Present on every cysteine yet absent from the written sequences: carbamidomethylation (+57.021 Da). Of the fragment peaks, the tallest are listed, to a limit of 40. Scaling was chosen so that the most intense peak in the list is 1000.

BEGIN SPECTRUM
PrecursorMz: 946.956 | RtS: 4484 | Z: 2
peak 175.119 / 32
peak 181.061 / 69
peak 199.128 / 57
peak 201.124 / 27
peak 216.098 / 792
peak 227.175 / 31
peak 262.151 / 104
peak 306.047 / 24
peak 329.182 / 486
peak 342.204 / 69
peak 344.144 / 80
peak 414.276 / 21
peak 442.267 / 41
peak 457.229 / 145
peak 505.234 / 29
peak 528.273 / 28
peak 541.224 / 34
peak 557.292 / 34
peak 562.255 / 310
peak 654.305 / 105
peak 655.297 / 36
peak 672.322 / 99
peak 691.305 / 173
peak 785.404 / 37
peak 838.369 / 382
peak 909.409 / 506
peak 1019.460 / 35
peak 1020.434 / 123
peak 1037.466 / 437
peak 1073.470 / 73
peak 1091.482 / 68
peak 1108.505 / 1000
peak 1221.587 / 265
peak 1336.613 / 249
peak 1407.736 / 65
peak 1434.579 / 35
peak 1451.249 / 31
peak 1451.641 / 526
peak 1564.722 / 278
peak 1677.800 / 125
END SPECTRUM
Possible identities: {"SQLLDDIAQAFEGNESR": "99%"}
Elemental formula: C79H125N23O31
Calculated mass: 1891.8912 Da
Explained intensity: 93%
Bonds covered: 14 of 16
Protein match: 6-phosphogluconate dehydrogenase, decarboxylating (gnd, Q579X5)
Location: 371-387
Taxon: Brucella abortus
Measured neutral mass: 1891.897 Da
Residues the ladder does not order: S1-Q2, N14-E15
Annotated peaks: 175.12 y1, 216.10 b2, 227.18 int(LL), 262.15 y2, 329.18 b3, 342.20 int(LLD), 344.14 int(LDD), 442.27 b4, 457.23 int(LLDD), 505.23 y4, 557.29 b5, 562.26 y5, 654.31 b6-18, 655.30 b6-17, 672.32 b6, 691.31 y6, 785.40 b7, 838.37 y7, 909.41 y8, 1019.46 y9-18, 1020.43 y9-17, 1037.47 y9, 1091.48 y10-17, 1108.51 y10, 1221.59 y11, 1336.61 y12, 1451.64 y13, 1564.72 y14, 1677.80 y15

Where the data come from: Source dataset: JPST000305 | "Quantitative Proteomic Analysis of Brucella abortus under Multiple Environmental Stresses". The sample was sourced from Brucella abortus. Conditions of this sample: strain: 104-M; material: cells. Digestion enzyme: trypsin. Spectrometer: Q Exactive.